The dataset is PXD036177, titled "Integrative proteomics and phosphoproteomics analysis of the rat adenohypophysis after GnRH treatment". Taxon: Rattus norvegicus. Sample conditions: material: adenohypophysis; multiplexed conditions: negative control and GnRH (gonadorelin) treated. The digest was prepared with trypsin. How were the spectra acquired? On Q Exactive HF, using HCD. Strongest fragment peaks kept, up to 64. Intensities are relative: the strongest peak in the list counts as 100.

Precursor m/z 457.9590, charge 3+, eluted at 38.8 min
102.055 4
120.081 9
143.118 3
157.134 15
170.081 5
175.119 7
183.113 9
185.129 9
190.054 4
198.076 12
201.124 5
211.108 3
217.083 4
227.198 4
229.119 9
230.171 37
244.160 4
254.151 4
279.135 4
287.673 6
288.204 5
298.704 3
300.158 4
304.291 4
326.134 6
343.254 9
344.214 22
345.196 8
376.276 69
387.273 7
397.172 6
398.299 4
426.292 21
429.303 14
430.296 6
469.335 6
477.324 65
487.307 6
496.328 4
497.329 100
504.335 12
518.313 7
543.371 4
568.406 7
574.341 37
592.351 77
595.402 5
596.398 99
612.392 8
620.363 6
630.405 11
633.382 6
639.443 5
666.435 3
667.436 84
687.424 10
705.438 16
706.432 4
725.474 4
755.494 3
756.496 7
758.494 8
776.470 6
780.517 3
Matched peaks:
- b(3), 497.33
- b(4), 596.40
- b(5), 667.44
- y(3), 592.35
- y(1), 376.28
- y(2), 477.32
- y(3)-H2O, 574.34
- tag ion, 230.17
- y(4)-H2O++, 344.21
- b(2), 426.29
- y(4), 705.44
- AL-CO internal, 157.13
- y(4)-H2O, 687.42
- LD internal, 229.12
- AL internal, 185.13
- a(4), 568.41
- y(3)-H2O++, 287.67
- y(5), 776.47
- a(3), 469.34
- a(5), 639.44
- LD-CO internal, 201.12
- a(2), 398.30
- ALD internal, 300.16
- DT internal, 217.08
- b(6), 780.52
Proposed peptide: (+229.16)-PVAVALDTK(+229.16) (high)
Molecular formula: C57[13C]8H112N12[15N]2O17; Precursor error: +0.9 ppm; Backbone bonds with an ion: 7 of 8; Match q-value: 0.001